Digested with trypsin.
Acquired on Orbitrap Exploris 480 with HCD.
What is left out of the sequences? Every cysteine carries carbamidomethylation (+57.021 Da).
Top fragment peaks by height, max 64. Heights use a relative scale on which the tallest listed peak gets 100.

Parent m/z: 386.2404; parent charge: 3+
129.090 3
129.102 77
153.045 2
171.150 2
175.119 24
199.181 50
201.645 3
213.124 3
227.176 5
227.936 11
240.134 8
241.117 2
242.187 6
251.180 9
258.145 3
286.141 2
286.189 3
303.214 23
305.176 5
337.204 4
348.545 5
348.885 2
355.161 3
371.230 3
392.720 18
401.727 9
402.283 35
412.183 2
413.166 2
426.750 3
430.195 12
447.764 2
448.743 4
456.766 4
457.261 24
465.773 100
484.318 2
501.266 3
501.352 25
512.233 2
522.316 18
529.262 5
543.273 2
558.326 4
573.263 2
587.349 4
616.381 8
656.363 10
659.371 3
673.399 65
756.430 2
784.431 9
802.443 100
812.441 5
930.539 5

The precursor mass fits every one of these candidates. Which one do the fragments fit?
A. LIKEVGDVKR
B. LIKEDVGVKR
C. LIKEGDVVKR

C. b and y ions with a match: 13 for A, 13 for B and 17 for C.

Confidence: high
Assigned peaks:
| m/z | ion |
|---|---|
| 175.119 | y1 |
| 199.181 | a2 |
| 201.645 | y3²⁺ |
| 227.176 | b2 |
| 240.134 | int. KE-H2O |
| 242.187 | int. IK |
| 251.180 | y4²⁺ |
| 258.145 | int. KE |
| 286.189 | y2-NH3 |
| 303.214 | y2 |
| 337.204 | y6²⁺ |
| 348.545 | y9³⁺ |
| 371.230 | int. IKE |
| 392.720 | y7-H2O²⁺ |
| 401.727 | y7²⁺ |
| 402.283 | y3 |
| 430.195 | int. KEGD |
| 456.766 | y8-H2O²⁺ |
| 457.261 | y8-NH3²⁺ |
| 465.773 | y8²⁺ |
| 484.318 | b4 |
| 501.352 | y4 |
| 522.316 | y9²⁺ |
| 616.381 | y5 |
| 656.363 | b6 |
| 673.399 | y6 |
| 784.431 | y7-H2O |
| 802.443 | y7 |
| 930.539 | y8 |